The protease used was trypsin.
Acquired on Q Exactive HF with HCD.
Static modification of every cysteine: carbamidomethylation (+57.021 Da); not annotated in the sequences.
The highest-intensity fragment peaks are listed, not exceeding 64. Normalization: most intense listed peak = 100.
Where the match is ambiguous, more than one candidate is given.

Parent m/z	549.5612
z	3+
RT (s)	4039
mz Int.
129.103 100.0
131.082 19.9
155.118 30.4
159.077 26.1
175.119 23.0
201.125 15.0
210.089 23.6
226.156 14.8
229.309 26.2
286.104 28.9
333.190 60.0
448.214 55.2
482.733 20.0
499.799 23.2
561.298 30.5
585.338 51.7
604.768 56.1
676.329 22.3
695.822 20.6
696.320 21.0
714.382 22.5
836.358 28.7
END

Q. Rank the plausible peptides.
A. GTS(ph)IDEKCDLDASR
Est. probability: 95%
Other possibilities: none close

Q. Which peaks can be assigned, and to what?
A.
- 131.08: a2
- 159.08: b2
- 175.12: y1
- 333.19: y3
- 448.21: y4
- 482.73: y8 2+
- 561.30: y5
- 604.77: y10 2+
- 676.33: y6
- 695.82: y12-H3PO4 2+
- 696.32: y12-H3PO4 2+ 13C
- 836.36: y7